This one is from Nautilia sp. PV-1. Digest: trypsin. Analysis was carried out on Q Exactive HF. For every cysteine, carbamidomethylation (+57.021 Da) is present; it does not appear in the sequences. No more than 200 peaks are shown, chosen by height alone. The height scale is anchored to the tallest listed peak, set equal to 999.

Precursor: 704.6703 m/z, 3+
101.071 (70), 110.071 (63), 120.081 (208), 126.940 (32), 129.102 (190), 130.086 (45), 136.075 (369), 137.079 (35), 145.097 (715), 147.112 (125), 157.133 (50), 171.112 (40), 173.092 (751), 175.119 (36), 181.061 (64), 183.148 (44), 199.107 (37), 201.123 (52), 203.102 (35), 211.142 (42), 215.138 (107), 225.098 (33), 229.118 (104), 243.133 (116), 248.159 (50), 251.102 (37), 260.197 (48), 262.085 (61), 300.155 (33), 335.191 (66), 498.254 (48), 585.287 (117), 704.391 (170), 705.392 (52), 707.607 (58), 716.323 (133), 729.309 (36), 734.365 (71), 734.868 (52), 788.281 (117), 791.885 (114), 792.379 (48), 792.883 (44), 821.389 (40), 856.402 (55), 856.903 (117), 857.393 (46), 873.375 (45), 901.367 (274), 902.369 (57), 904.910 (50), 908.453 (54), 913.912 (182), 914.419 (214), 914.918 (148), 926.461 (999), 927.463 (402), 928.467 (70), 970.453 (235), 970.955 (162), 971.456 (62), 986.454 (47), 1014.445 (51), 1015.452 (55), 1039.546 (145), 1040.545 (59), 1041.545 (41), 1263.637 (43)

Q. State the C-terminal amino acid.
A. Lysine (K).

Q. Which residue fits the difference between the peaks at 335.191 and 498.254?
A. The spacing comes out at 163.063. That corresponds to tyrosine (Y), residue mass 163.063.

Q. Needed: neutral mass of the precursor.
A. 2110.989 Da. Working: subtract the proton mass 1.00728 from the m/z, then multiply by 3.

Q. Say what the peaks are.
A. 147.112 is y1; 248.159 is y2; 335.191 is y3; 498.254 is y4; 585.287 is y5; 716.323 is y6; 926.461 is y8; 1039.546 is y9; 1263.637 is y11; 734.365 is y13++; 791.885 is y14++; 856.402 is y15++; 913.912 is y16++; 970.453 is y17++; 173.092 is b2; 129.102 is y1-H2O; 130.086 is y1-NH3; 908.453 is y8-H2O; 904.910 is y16-H2O++; 145.097 is a2; 183.148 is internal IP-CO; 201.123 is internal LD-CO; 211.142 is internal IP; 225.098 is internal SH; 229.118 is internal LD; 251.102 is internal SY; 300.155 is internal ALD; 110.071 is Imm-H; 120.081 is Imm-F; 136.075 is Imm-Y; 137.079 is Imm-Y isotope; 734.868 is y13++ isotope; 914.419 is y16++ isotope; 914.918 is y16++ 2nd isotope; 927.463 is y8 isotope; 928.467 is y8 2nd isotope; 970.955 is y17++ isotope; 971.456 is y17++ 2nd isotope; 1040.545 is y9 isotope; 1041.545 is y9 2nd isotope

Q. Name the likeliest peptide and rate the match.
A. TALDEDGFSHIPIMSYSTK
Chance of being right: 99%

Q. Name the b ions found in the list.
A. b2.

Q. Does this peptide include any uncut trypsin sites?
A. The peptide contains none.

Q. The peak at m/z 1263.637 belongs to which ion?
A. The signal at m/z 1263.637 corresponds to y11, namely the last 11 residues (SHIPIMSYSTK), charge 1+.

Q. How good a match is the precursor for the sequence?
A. A theoretical m/z of 704.6700 puts the error at +0.4 ppm.